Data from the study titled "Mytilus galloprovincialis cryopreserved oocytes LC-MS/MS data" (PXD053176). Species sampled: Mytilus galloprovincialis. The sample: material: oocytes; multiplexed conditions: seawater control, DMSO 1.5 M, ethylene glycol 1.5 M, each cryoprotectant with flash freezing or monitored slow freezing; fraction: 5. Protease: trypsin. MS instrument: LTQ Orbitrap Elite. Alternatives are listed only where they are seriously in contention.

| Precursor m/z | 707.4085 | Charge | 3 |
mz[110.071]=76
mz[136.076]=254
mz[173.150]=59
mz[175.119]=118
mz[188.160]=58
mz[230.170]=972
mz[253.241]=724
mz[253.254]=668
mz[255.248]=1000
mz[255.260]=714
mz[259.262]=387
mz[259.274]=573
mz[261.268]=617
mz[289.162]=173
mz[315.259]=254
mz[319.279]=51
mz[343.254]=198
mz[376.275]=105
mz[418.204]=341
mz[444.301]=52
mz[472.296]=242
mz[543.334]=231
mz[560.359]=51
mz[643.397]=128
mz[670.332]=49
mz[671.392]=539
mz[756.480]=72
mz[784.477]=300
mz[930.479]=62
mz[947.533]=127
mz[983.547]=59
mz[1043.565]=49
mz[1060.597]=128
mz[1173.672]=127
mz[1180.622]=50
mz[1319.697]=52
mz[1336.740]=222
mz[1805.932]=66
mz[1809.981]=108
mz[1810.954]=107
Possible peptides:
1) [TMT6plex]-IEAQIYLLGK[TMT6plex]DEGGR (confidence 99%)
Modifications: a TMT 6/10/11-plex tag on the N-terminus and a TMT 6/10/11-plex tag on K10; Molecular formula: C89[13C]8H160N22[15N]2O28; Theoretical neutral mass: 2119.2043 Da; Protein's organism: Mytilus galloprovincialis; Neutral mass: 2119.204 Da; Stretches of unproven order: L8-D11
Fragment assignments:
mz[110.071]=76 = ?
mz[136.076]=254 = immonium Y
mz[173.150]=59 = ?
mz[175.119]=118 = y1
mz[188.160]=58 = ?
mz[230.170]=972 = whole tag
mz[253.241]=724 = ?
mz[253.254]=668 = ?
mz[255.248]=1000 = ?
mz[255.260]=714 = ?
mz[259.262]=387 = ?
mz[259.274]=573 = ?
mz[261.268]=617 = ?
mz[289.162]=173 = y3
mz[315.259]=254 = a1
mz[319.279]=51 = ?
mz[343.254]=198 = b1
mz[376.275]=105 = ?
mz[418.204]=341 = y4
mz[444.301]=52 = a2
mz[472.296]=242 = b2
mz[543.334]=231 = b3
mz[560.359]=51 = ?
mz[643.397]=128 = a4
mz[670.332]=49 = ?
mz[671.392]=539 = b4
mz[756.480]=72 = a5
mz[784.477]=300 = b5
mz[930.479]=62 = y7-NH3
mz[947.533]=127 = b6
mz[983.547]=59 = ?
mz[1043.565]=49 = y8-NH3
mz[1060.597]=128 = y8
mz[1173.672]=127 = y9
mz[1180.622]=50 = ?
mz[1319.697]=52 = ?
mz[1336.740]=222 = y10
mz[1805.932]=66 = ?
mz[1809.981]=108 = ?
mz[1810.954]=107 = ?